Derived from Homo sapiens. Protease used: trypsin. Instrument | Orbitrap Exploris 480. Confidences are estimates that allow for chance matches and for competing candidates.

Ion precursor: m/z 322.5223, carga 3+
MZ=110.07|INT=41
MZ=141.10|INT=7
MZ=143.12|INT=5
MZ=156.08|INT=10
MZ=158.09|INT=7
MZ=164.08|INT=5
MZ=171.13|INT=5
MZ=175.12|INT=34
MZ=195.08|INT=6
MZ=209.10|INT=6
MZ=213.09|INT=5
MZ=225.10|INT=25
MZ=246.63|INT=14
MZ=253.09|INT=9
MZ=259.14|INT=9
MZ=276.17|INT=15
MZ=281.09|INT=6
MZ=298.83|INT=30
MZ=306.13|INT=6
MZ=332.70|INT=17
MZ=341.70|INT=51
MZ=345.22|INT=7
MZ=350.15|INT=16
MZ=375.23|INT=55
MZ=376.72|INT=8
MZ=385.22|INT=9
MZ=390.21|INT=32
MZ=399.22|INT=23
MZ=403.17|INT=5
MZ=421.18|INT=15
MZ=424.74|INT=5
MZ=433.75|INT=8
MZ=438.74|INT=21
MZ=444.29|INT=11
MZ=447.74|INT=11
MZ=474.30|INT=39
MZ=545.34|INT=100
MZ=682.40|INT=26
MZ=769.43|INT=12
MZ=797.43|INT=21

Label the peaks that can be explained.
m/z 175.12: y1
m/z 345.22: y3
m/z 444.29: y4
m/z 545.34: y5
m/z 682.40: y6
m/z 341.70: y6^2+
m/z 769.43: y7
m/z 385.22: y7^2+
m/z 433.75: y8^2+
m/z 158.09: y1-NH3
m/z 332.70: y6-H2O^2+
m/z 424.74: y8-H2O^2+
m/z 225.10: internal SH
m/z 110.07: imm. H

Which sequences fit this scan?
VPSHTVVAR [confident]

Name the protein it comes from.
Serotransferrin (TF, P02787), residues 265 to 273.

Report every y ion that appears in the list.
y1, y3, y4, y5, y6, y7 and y8.

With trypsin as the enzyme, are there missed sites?
The peptide contains none.